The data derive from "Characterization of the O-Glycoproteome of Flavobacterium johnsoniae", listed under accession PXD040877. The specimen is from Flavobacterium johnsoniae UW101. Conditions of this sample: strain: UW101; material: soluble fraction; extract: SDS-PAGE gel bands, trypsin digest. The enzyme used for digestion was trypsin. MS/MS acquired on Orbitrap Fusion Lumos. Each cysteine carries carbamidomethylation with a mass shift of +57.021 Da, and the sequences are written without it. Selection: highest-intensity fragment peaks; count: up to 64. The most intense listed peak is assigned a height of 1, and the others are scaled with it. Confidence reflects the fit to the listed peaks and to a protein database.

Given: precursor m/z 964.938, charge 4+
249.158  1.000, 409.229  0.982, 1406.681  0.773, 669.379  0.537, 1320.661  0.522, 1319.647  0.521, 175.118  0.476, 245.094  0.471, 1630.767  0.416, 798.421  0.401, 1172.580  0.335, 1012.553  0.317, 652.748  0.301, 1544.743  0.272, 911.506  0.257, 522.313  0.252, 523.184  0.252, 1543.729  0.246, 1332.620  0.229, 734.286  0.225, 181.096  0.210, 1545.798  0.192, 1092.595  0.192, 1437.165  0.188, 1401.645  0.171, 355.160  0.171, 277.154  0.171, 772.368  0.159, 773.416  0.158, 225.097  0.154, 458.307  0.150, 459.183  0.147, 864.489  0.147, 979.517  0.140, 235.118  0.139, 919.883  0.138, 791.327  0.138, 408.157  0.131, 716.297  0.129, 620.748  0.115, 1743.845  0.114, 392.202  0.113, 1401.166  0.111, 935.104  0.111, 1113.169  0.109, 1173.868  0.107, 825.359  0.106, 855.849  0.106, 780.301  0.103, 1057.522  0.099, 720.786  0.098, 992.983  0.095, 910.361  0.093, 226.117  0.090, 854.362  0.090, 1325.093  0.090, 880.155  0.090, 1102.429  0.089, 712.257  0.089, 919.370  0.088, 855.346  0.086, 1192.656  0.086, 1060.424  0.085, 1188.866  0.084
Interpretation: IYPM[Oxidation]YDWAHGQSDYLEQISHSFCTLEFLPHR (secure)
Modified residues: oxidation on M4
Matched intensity: 67%
Bonds covered: 16 of 30
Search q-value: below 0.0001
From protein: Glutamine--tRNA ligase (Fjoh_1012, A5FL79)
Position in protein: 207-237
Neutral mass: 3855.723 Da
Stretches of unproven order: I1-Y2, P3-H9, G10-Y14, L15-Q17, P29-H30
Assigned peaks:
249.158  1.000 "a2", 409.229  0.982 "y3", 1406.681  0.773 "y11", 669.379  0.537 "y5", 1320.661  0.522 "y10 M+1", 1319.647  0.521 "y10", 175.118  0.476 "y1", 245.094  0.471 "int PM[Oxidation]", 1630.767  0.416 "y13", 798.421  0.401 "y6", 1172.580  0.335 "y9", 1012.553  0.317 "y8", 652.748  0.301 "?", 1544.743  0.272 "y12 M+1", 911.506  0.257 "y7", 522.313  0.252 "y4", 523.184  0.252 "int PM[Oxidation]YD", 1543.729  0.246 "y12", 1332.620  0.229 "y22++", 734.286  0.225 "?", 181.096  0.210 "?", 1545.798  0.192 "?", 1092.595  0.192 "?", 1437.165  0.188 "?", 1401.645  0.171 "?", 355.160  0.171 "?", 277.154  0.171 "b2", 772.368  0.159 "y12++", 773.416  0.158 "?", 225.097  0.154 "int SH", 458.307  0.150 "?", 459.183  0.147 "?", 864.489  0.147 "?", 979.517  0.140 "?", 235.118  0.139 "int PH", 919.883  0.138 "b15-H2O++", 791.327  0.138 "?", 408.157  0.131 "int YPM[Oxidation]", 716.297  0.129 "?", 620.748  0.115 "?", 1743.845  0.114 "y14", 392.202  0.113 "y3-NH3", 1401.166  0.111 "?", 935.104  0.111 "?", 1113.169  0.109 "?", 1173.868  0.107 "?", 825.359  0.106 "?", 855.849  0.106 "?", 780.301  0.103 "int PM[Oxidation]YDWA", 1057.522  0.099 "y17++", 720.786  0.098 "?", 992.983  0.095 "?", 910.361  0.093 "?", 226.117  0.090 "?", 854.362  0.090 "?", 1325.093  0.090 "?", 880.155  0.090 "?", 1102.429  0.089 "?", 712.257  0.089 "?", 919.370  0.088 "?", 855.346  0.086 "?", 1192.656  0.086 "?", 1060.424  0.085 "?", 1188.866  0.084 "?"